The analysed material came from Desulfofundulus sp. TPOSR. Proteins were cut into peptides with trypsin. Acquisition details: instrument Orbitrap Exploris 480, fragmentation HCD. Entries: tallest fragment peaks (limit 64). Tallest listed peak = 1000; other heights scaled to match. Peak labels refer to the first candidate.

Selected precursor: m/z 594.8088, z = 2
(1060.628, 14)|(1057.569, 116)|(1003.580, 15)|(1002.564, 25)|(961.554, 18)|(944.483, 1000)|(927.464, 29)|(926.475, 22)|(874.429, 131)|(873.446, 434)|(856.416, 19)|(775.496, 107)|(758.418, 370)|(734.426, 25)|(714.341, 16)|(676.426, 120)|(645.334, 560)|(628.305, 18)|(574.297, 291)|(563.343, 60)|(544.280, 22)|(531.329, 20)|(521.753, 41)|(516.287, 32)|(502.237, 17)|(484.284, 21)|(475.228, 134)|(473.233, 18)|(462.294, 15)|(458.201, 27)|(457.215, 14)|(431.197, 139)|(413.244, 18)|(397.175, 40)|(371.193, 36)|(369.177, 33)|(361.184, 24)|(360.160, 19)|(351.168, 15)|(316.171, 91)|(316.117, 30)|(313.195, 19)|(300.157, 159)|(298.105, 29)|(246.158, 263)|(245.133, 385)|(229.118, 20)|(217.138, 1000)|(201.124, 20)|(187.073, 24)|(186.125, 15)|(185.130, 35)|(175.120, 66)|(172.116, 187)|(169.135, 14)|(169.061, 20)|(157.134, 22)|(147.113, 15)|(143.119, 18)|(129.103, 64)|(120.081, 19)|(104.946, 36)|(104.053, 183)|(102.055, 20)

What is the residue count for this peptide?
A total of 11 residues.

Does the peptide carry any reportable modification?
None to report.

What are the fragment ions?
y1 +R (175.12) | y2 +A (246.16) | y3 +D (361.18) | y4 +N (475.23) | y5 +V (574.30) | y6 +A (645.33) | y7 +L (758.42) | y8 +D (873.45) | y9 +A (944.48) | y10 +L (1057.57) | b2 +ML (245.13) | b3 +A (316.17) | b4 +D (431.20) | b5 +L (544.28) | y4-H2O (457.22) | y4-NH3 (458.20) | y6-NH3 (628.31) | y8-NH3 (856.42) | y9-H2O (926.48) | y9-NH3 (927.46) | a2 (217.14) | a5 (516.29) | internal LA-CO (157.13) | internal LA (185.13) | internal AD (187.07) | internal DL-CO (201.12) | internal DL (229.12) | internal LAD (300.16) | internal ADLA (371.19) | internal LADL (413.24) | Imm-M (104.05)

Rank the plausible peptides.
MLADLAVNDAR
Confidence in the match: almost certain

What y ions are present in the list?
y1, y2, y3, y4, y5, y6, y7, y8, y9 and y10.

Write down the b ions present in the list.
b2, b3, b4 and b5.

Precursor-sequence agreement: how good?
Against the calculated m/z of 594.8057, the error is +5.2 ppm.

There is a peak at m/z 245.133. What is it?
The peak at m/z 245.133 comes from b2, that is, the first 2 residues (ML), charge 1+.